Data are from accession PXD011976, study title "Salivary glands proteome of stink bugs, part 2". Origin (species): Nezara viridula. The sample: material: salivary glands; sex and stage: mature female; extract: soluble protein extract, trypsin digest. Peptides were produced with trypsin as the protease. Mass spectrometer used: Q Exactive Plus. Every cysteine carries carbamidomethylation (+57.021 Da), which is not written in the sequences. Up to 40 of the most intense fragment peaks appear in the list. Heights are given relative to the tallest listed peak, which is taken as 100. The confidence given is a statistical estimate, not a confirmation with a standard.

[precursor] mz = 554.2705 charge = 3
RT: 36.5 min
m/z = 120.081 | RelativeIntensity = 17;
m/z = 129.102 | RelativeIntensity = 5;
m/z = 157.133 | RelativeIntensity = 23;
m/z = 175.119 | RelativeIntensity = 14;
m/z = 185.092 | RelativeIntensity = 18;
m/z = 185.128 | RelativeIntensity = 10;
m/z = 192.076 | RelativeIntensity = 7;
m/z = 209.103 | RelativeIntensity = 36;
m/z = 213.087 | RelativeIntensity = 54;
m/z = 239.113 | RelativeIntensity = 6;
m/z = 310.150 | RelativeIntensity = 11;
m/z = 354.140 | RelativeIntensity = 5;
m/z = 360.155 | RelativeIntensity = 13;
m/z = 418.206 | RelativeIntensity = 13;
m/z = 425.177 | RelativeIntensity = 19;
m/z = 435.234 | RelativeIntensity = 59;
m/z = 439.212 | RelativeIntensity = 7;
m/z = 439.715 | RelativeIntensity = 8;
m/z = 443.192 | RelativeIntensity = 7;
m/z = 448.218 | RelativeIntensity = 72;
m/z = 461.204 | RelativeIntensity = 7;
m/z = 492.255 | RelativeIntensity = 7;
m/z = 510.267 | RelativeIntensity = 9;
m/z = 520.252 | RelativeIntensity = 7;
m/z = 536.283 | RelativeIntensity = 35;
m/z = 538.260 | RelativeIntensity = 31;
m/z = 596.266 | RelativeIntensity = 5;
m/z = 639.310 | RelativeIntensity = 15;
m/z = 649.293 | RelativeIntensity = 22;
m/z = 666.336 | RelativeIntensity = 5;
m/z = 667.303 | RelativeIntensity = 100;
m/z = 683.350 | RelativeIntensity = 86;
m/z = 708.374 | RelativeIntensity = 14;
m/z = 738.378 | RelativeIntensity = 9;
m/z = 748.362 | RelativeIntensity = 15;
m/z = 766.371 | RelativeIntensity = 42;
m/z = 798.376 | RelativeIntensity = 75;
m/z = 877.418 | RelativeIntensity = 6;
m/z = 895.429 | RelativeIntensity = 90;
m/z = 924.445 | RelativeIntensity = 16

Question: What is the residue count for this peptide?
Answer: 14 residues in total.

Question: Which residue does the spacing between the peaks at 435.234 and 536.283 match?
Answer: Between the peaks lies a gap of 101.049, matching threonine (T), for which the residue mass is 101.048.

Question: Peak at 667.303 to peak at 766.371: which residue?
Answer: It works out to 99.068, which fits valine (V) (residue mass 99.068).

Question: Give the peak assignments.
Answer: {"imm(F)": 120.081, "y1": 175.119, "internal-PD-CO": 185.092, "b2": 209.103, "internal-PD": 213.087, "internal-HT": 239.113, "b3": 310.150, "internal-HTD": 354.140, "internal-PDF": 360.155, "y3-NH3": 418.206, "b4": 425.177, "y3": 435.234, "y7-H2O^2": 439.212, "y7^2": 448.218, "internal-PDFT": 461.204, "a5": 510.267, "b5-H2O": 520.252, "y4": 536.283, "b5": 538.260, "a6": 639.310, "b6-H2O": 649.293, "b6": 667.303, "y5": 683.350, "a7": 738.378, "b7-H2O": 748.362, "b7": 766.371, "y6": 798.376, "y7-H2O": 877.418, "y7": 895.429}

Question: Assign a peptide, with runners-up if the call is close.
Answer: AHTDLEVPDFTPYR - 0.99

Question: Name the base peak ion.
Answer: That peak, m/z 667.303, is b6: the first 6 residues (AHTDLE), charge 1+.

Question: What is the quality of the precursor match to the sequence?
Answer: m/z (calc) = 554.2704; error = +0.2 ppm.

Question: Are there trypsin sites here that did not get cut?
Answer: Zero missed sites.